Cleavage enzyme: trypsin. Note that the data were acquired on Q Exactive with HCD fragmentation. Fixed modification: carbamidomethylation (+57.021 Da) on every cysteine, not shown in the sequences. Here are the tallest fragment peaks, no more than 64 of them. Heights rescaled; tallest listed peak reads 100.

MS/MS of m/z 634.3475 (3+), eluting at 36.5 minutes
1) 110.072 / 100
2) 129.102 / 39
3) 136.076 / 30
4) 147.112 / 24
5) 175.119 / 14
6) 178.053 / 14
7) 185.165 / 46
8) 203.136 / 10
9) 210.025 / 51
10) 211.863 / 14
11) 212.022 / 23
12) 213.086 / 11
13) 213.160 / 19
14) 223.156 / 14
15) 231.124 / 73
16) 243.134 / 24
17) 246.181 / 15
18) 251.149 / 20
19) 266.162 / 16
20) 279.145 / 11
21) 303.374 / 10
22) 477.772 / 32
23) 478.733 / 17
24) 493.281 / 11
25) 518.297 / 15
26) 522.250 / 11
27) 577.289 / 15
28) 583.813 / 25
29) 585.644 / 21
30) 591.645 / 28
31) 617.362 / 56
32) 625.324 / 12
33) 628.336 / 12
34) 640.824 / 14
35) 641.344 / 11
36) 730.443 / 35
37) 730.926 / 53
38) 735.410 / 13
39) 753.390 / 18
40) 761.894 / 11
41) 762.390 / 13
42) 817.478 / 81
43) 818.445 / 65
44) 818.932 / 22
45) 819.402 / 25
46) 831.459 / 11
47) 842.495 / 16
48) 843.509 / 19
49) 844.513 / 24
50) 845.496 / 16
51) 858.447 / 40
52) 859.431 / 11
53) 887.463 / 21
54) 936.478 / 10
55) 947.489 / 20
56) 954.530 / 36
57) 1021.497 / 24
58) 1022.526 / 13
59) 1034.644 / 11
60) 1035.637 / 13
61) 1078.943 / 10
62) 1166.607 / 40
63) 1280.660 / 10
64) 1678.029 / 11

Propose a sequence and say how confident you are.
KHLEINPDHSIVETLR (confidence 0.99)

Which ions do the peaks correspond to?
| m/z | ion |
|---|---|
| 110.07 | imm. H |
| 175.12 | y1 |
| 185.17 | internal-IV-CO |
| 213.09 | internal-PD |
| 213.16 | internal-IV |
| 223.16 | internal-HL-CO |
| 243.13 | internal-LE |
| 251.15 | internal-HL |
| 266.16 | b2 |
| 477.77 | y8²⁺ |
| 518.30 | y4 |
| 577.29 | b10-H2O²⁺ |
| 583.81 | y10²⁺ |
| 591.65 | y15³⁺ |
| 617.36 | y5 |
| 628.34 | precursor-H2O³⁺ |
| 640.82 | y11²⁺ |
| 730.44 | y6 |
| 735.41 | b6 |
| 753.39 | y13-NH3²⁺ |
| 761.89 | y13²⁺ |
| 762.39 | y13²⁺ 13C |
| 817.48 | y7 |
| 818.45 | y14²⁺ |
| 947.49 | b8 |
| 954.53 | y8 |
| 1166.61 | y10 |
| 1280.66 | y11 |